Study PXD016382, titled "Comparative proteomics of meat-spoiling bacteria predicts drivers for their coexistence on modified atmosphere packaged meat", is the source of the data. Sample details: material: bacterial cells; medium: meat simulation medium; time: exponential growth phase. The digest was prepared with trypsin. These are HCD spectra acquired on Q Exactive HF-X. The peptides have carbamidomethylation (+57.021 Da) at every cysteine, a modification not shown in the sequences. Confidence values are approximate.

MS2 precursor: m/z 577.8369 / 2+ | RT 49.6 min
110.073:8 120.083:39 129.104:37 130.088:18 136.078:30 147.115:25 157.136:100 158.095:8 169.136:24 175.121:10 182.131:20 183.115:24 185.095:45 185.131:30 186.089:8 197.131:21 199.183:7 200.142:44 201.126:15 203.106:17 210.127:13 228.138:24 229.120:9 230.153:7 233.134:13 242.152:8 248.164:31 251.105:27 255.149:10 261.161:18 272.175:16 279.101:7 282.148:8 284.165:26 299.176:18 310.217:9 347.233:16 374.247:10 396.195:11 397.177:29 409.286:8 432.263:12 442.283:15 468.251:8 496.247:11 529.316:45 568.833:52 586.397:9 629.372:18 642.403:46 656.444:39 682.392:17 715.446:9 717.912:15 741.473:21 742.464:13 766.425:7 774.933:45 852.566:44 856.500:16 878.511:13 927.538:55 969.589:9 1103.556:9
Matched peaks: 175.121 [y1 +R], 272.175 [y2 +P], 442.283 [y4 +GI], 529.316 [y5 +S], 642.403 [y6 +L], 741.473 [y7 +V], 856.500 [y8 +D], 927.538 [y9 +A], 228.138 [b2 +QV], 299.176 [b3 +A], 158.095 [y1-NH3], 255.149 [y2-NH3], 210.127 [b2-H2O], 282.148 [b3-NH3], 396.195 [b4-H2O], 397.177 [b4-NH3], 496.247 [b5-NH3], 200.142 [a2], 568.833 [parent-H2O(2+)]
Proposed sequence: QVADVLSGIPR
How sure: 99%
Other candidates: nothing close
PTMs: none; Elemental formula: C50H87N15O16; Monoisotopic mass: 1153.6455 Da; Cleavages seen: 8 of 10; Measured neutral mass: 1153.659 Da; Order taken from the database: Q1-V2, G8-I9
Probable co-eluting peptide: DYYEVLGVAK [z=2] - 147.115 [y1], 279.101 [b2], 374.247 [y4], 586.397 [y6], 715.446 [y7], 878.511 [y8]